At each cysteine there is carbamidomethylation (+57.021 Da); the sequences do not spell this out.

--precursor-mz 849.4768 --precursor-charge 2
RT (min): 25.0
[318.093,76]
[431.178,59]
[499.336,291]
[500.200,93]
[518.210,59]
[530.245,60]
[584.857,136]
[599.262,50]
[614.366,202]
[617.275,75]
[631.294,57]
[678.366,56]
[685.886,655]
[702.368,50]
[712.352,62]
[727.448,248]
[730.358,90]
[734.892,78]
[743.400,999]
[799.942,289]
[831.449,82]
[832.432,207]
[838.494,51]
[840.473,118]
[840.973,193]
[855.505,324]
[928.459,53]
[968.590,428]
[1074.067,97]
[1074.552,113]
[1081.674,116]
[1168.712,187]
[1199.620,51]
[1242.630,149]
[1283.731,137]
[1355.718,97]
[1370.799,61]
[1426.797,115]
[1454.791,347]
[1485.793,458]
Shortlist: {"VLN[Deamidated]SDSILQIDRVPK": 0.99}
Modified residues: deamidation on N3; Chemical formula: C74H128N20O25; Bond coverage: 13 of 14; Measured neutral mass: 1696.939 Da; Residues the ladder does not order: P14-K15
Assigned peaks: 499.34 = y4 | 614.37 = y5 | 727.45 = y6 | 855.51 = y7 | 968.59 = y8 | 1081.67 = y9 | 1168.71 = y10 | 584.86 = y10²⁺ | 1283.73 = y11 | 685.89 = y12²⁺ | 1485.79 = y13 | 743.40 = y13²⁺ | 799.94 = y14²⁺ | 530.25 = b5 | 617.28 = b6 | 730.36 = b7 | 1199.62 = b11 | 1355.72 = b12 | 678.37 = b12²⁺ | 1454.79 = b13 | 734.89 = y13-NH3²⁺ | 599.26 = b6-H2O | 712.35 = b7-H2O | 702.37 = a7 | 1426.80 = a13 | 840.47 = precursor-H2O²⁺ | 318.09 = internal N[Deamidated]SD | 431.18 = internal LN[Deamidated]SD | 840.97 = precursor-H2O²⁺ isotope

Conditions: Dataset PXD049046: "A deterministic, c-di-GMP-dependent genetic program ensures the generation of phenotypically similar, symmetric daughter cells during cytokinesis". Biological source: Myxococcus xanthus. Recorded for this sample: material: cells; treatment: biotin 100 µM and cephalexin 35 µg/ml; time: 4 h; medium: 1% CTT liquid medium; extract: streptavidin enrichment of biotinylated proteins, on-bead tryptic digest. Peptides were generated by digestion with trypsin. Tandem mass spectra were obtained on Orbitrap Exploris 480 by means of HCD fragmentation.